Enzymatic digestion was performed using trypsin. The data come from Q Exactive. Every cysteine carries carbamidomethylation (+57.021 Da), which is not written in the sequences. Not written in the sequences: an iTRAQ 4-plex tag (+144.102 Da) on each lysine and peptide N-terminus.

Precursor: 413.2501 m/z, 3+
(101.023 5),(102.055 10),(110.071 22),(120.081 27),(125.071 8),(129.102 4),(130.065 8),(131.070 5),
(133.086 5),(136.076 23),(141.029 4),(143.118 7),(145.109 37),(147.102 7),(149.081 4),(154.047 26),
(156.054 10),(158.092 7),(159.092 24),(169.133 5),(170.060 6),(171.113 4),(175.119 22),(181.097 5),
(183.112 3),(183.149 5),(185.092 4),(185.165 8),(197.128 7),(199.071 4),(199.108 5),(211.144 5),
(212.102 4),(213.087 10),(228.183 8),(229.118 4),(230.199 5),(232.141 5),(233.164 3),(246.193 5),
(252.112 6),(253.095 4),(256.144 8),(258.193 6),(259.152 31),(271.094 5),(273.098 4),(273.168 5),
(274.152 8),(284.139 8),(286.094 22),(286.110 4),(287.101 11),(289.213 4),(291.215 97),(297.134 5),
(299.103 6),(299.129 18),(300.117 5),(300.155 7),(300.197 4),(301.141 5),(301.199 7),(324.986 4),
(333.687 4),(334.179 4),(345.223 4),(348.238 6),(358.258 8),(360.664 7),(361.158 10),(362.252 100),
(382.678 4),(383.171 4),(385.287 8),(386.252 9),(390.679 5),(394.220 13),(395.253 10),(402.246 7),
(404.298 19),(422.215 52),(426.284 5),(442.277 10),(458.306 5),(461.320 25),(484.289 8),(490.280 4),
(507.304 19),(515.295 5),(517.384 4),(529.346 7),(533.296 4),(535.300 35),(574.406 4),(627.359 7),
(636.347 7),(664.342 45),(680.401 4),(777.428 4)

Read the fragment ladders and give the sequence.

With m/z 413.2501 and charge 3+, the precursor has a neutral mass of 1236.728 Da.

For the y series, read from the C-terminus and start from water plus a proton (19.018):
y1 291.215: +272.197 = K(+144.10)
y2 362.252: +71.037 = A
y3 461.320: +99.068 = V
y4 574.406: +113.086 = L/I
Interval from the last y ion to the full peptide (MH+): 663.33 = a gap (residues unknown)

b series, reading in from the N-terminus, initial value a proton (1.007):
b1 259.152: +258.145 = N with the terminal +144.10
b2 422.215: +163.063 = Y
b3 535.300: +113.085 = L/I
b4 664.342: +129.042 = E
b5 777.428: +113.086 = L/I
From the final b ion to the full peptide (MH+, water subtracted): 442.30 = a gap (residues unknown)

The peptide NYLELVAK is the match, with a theoretical mass of 1236.732 Da. The masses do not tell L from I, so that choice is not read from the ladders.

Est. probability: 99%
Fragment annotation:
291.215: y1+
362.252: y2+
461.320: y3+
574.406: y4+
259.152: b1+
422.215: b2+
535.300: b3+
664.342: b4+
777.428: b5+
345.223: y2-NH3+
394.220: a2+
507.304: a3+
636.347: a4+
143.118: internal-VA-CO
171.113: internal-VA
102.055: immonium E
136.076: immonium Y
145.109: cleaved tag